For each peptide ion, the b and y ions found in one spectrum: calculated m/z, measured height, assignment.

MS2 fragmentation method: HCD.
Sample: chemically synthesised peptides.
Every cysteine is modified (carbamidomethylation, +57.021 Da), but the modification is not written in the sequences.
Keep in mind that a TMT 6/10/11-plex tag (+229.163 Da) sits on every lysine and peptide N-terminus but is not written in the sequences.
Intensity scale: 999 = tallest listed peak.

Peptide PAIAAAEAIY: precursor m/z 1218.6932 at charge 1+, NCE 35
327.22	30	b1
398.26	999	b2
511.34	729	b3
582.38	709	b4
653.42	500	b5
724.46	280	b6
853.50	330	b7
924.54	150	b8
1037.62	20	b9

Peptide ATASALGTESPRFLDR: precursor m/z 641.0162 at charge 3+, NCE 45
175.12	999	y1
290.15	70	y2
301.21	220	b1
402.26	160	b2
403.23	60	y3
445.75	80	y7²⁺
473.29	270	b3
550.30	160	y4
560.32	629	b4
589.30	20	y10²⁺
631.36	599	b5
681.36	10	y12²⁺
686.38	30	b12²⁺
724.88	10	y13²⁺
744.45	130	b6
759.91	10	b13²⁺
760.40	20	y14²⁺
801.47	110	b7
803.45	10	y6
810.92	30	y15²⁺
873.96	20	b15²⁺
902.51	30	b8
1031.56	20	b9
1118.59	70	b10
1518.81	10	b13

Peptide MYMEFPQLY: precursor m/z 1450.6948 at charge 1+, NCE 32
361.21	140	b1
520.28	60	y4
524.27	230	b2
655.31	240	b3
667.34	20	y5
784.36	999	b4
931.43	569	b5
1028.48	40	b6
1156.54	150	b7
1269.62	50	b8

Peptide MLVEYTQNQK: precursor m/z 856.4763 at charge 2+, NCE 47
361.21	999	b1
376.28	160	y1
474.29	639	b2
504.33	50	y2
573.36	270	b3
618.38	50	y3
702.41	260	b4
865.47	40	b5